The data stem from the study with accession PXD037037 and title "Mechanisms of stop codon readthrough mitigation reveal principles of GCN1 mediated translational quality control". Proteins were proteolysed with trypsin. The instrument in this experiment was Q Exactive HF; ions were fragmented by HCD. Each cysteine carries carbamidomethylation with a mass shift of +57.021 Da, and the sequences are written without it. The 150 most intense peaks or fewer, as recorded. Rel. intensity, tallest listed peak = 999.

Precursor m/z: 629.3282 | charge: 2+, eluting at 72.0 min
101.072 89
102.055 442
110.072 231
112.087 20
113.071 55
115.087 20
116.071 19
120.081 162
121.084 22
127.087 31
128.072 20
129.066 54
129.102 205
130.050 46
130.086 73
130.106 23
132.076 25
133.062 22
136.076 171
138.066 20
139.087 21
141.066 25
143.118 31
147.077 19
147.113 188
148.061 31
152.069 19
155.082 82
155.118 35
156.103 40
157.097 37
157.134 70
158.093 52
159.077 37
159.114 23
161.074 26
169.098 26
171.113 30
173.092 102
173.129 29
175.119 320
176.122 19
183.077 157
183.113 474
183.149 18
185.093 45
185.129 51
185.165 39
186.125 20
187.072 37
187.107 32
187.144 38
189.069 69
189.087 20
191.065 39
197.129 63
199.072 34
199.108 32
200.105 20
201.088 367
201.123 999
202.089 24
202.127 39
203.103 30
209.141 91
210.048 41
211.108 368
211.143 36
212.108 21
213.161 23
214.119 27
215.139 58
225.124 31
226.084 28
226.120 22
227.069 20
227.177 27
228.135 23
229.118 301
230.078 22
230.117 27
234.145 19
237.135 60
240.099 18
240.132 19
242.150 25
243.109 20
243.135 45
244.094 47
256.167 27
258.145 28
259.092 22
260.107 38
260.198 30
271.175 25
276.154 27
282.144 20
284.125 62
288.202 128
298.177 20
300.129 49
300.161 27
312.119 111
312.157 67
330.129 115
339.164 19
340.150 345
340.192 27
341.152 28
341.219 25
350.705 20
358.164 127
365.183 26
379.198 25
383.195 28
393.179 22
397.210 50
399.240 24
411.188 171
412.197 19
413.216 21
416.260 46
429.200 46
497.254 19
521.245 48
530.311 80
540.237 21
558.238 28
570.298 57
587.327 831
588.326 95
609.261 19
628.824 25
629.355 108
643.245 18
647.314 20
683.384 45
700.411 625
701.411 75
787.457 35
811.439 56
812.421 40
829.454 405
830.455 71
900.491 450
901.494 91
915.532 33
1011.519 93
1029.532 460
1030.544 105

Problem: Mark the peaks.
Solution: 175.119 = y1, 288.202 = y2, 416.260 = y3, 530.311 = y4, 587.327 = y5, 700.411 = y6, 350.705 = y6^2+, 829.454 = y7, 900.491 = y8, 1029.532 = y9, 229.118 = b2, 358.164 = b3, 429.200 = b4, 558.238 = b5, 158.093 = y1-17, 271.175 = y2-17, 399.240 = y3-17, 570.298 = y5-17, 683.384 = y6-17, 811.439 = y7-18, 812.421 = y7-17, 1011.519 = y9-18, 211.108 = b2-18, 340.150 = b3-18, 411.188 = b4-18, 540.237 = b5-18, 102.055 = a1, 201.123 = a2, 143.118 = internal LG-28, 171.113 = internal LG, 173.092 = internal EA-28, 183.077 = internal EA-18, 201.088 = internal EA, 215.139 = internal EL-28, 225.124 = internal EL-18, 242.150 = internal QL, 243.109 = internal NQ, 243.135 = internal EL, 300.129 = internal GNQ, 312.119 = internal EAE-18, 330.129 = internal EAE, 413.216 = internal LGNQ, 101.072 = Imm-Q, 112.087 = Imm-R-17, 176.122 = y1 M+1, 202.127 = a2 M+1, 341.152 = b3-18 M+1, 588.326 = y5 M+1, 701.411 = y6 M+1, 830.455 = y7 M+1, 901.494 = y8 M+1, 1030.544 = y9 M+1

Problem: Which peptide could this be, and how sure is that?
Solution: EVEAELGNQLR
Estimated confidence: 99%